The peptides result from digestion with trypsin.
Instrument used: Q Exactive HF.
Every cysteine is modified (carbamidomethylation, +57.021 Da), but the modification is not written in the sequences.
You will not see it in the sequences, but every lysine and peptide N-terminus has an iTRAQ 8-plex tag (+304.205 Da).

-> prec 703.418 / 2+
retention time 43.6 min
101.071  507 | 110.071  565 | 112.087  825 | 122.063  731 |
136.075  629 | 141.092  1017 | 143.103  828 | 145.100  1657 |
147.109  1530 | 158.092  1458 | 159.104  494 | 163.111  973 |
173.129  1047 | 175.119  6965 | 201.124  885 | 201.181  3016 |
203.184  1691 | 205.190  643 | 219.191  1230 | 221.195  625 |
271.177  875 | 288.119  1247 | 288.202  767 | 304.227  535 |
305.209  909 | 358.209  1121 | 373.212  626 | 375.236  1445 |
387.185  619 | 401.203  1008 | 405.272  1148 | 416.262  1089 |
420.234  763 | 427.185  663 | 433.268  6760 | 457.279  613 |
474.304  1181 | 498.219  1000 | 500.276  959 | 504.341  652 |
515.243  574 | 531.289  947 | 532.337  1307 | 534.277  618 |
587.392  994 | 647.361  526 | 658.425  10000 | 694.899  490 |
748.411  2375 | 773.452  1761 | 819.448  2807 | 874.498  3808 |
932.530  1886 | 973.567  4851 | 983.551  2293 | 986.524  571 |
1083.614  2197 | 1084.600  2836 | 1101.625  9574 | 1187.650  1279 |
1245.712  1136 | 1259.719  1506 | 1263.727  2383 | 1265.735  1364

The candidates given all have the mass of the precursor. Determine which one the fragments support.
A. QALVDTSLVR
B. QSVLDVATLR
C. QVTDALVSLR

C. b and y ions matched in the spectrum: 5 for A, 4 for B and 14 for C.

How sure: high, 99%
Fragment matches:
101.071,immonium Q
112.087,immonium R-17
158.092,y1-17
173.129,internal-VT-28
175.119,y1
201.124,internal-VT
271.177,y2-17
288.119,internal-TDA
288.202,y2
358.209,y3-17
375.236,y3
387.185,internal-VTDA
401.203,internal-TDAL
405.272,a1
433.268,b1
457.279,y4-17
474.304,y4
504.341,a2
532.337,b2
587.392,y5
658.425,y6
694.899,parent-17^2
748.411,b4
773.452,y7
819.448,b5
874.498,y8
932.530,b6
973.567,y9